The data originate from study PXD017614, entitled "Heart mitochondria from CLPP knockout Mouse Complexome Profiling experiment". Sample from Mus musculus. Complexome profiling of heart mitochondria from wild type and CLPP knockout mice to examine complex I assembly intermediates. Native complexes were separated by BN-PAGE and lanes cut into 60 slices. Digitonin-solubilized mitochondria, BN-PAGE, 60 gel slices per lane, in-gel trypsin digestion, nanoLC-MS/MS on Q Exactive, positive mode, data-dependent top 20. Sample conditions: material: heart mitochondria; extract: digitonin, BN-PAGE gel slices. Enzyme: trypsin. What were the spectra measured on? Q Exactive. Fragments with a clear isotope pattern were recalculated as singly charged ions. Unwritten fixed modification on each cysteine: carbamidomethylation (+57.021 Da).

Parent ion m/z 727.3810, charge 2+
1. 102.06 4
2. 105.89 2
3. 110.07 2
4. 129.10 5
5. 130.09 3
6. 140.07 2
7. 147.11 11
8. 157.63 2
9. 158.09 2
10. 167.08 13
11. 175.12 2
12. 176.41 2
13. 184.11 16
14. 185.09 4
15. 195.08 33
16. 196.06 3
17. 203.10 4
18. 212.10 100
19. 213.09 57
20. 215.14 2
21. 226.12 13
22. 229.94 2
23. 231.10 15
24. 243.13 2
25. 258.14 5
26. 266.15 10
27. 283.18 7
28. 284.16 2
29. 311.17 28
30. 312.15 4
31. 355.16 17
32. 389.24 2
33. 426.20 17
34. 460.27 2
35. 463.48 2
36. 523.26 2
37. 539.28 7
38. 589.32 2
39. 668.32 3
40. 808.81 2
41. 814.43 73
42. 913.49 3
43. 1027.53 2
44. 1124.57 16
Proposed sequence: ETVPNVPQEALEK, probability 99%
Mods: none
Elemental formula: C63H104N16O23
Monoisotopic mass: 1452.7460 Da
Error: +1.0 ppm
Explained intensity: 82%
Order not shown by the fragments: E1-T2, P7-Q8, L11-E12
Fragment matches:
212.10  PN internal
814.43  y7
213.09  b2-H2O
311.17  VPN internal
355.16  PQE internal
426.20  PQEA internal
184.11  PN-CO internal
1124.57  y10
231.10  b2
226.12  PQ internal
147.11  y1
539.28  PQEAL internal
129.10  y1-H2O
258.14  y2-H2O
203.10  a2
312.15  b3-H2O
102.06  a1
913.49  y8
668.32  PQEALE internal
130.09  y1-NH3
589.32  y5
1027.53  y9
460.27  y4
215.14  LE-CO internal
243.13  LE internal
389.24  y3
523.26  b5-H2O